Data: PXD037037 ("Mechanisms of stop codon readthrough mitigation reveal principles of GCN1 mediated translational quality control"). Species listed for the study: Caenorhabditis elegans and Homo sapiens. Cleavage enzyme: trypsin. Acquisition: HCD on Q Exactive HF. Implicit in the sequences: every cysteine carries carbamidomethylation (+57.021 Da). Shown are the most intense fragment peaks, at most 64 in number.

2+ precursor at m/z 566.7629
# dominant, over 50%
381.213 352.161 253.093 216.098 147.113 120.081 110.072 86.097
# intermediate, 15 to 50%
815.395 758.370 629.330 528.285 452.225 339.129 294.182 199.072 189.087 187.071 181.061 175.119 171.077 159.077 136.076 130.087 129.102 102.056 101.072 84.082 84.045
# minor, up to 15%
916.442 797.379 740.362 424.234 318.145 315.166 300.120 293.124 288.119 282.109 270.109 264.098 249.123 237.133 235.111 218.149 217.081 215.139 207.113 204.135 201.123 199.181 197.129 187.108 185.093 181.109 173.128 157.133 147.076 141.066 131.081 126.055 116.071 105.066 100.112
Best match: ESTGETFSFK, probability 99%
Elemental formula: C50H73N11O19 | Mass error: +2.5 ppm | Intensity explained: 44% | Cleavages seen: 8 of 9 | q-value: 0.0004 | Protein match: Transmembrane protein 199 (CELE_F09E5.11, Q19259) | Taxon: Caenorhabditis elegans | Observed mass: 1131.511 Da | Order not shown by the fragments: E1-S2
Peaks accounted for: 147.113 [y1], 120.081 [immonium F], 381.213 [y3], 129.102 [y1-H2O], 629.330 [y5], 815.395 [y7], 84.045 [immonium E-H2O], 102.056 [a1], 294.182 [y2], 130.087 [y1-NH3], 199.072 [b2-H2O], 84.082 [immonium K-NH3], 528.285 [y4], 189.087 [a2], 758.370 [y6], 916.442 [y8], 288.119 [internal-TGE], 217.081 [b2], 315.166 [y5²⁺], 270.109 [internal-TGE-H2O], 797.379 [y7-H2O], 740.362 [y6-H2O], 300.120 [b3-H2O]